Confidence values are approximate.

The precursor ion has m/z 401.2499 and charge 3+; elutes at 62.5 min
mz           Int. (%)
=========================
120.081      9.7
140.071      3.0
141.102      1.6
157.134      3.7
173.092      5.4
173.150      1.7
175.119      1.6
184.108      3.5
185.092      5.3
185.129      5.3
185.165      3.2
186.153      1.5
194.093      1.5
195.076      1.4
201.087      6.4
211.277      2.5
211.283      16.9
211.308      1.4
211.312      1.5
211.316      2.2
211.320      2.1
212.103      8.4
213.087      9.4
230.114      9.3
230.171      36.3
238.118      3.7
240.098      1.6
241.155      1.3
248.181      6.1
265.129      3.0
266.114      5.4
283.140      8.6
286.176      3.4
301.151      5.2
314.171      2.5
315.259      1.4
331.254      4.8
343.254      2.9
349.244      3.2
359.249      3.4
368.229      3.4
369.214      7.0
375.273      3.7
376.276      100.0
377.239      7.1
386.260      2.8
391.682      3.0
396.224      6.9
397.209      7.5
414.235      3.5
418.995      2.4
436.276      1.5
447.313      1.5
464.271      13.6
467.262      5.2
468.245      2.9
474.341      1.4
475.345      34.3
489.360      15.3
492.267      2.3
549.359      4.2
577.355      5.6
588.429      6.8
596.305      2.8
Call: QTALAELVK(tmt) (0.99)
Modifications: a TMT 6/10/11-plex tag on K9
Formula: C51[13C]4H97N12[15N]O16
Calculated monoisotopic mass: 1200.7281 Da
Explained intensity: 62%
Bonds covered: 6 of 8
From protein: Albumin (Alb, P07724)
Location: 550-558
Protein's organism: Mus musculus
Order not shown by the fragments: Q1-T2, A5-E6
Assignments: 157.13 = int AL-28, 173.09 = int TA, 185.13 = int AL, 201.09 = int AE, 212.10 = b2-18, 213.09 = b2-17, 230.11 = b2, 230.17 = cleaved tag, 283.14 = b3-18, 286.18 = int TAL, 301.15 = b3, 314.17 = int LAE, 359.25 = y1-17, 376.28 = y1, 396.22 = b4-18, 397.21 = b4-17, 414.24 = b4, 467.26 = b5-18, 468.25 = b5-17, 475.35 = y2, 588.43 = y3, 596.31 = b6-18

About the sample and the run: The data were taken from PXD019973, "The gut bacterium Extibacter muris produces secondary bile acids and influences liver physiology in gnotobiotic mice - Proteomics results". Organism of origin: Mus musculus. Conditions of this sample: material: liver. Protease: trypsin. Which instrument? Q Exactive HF.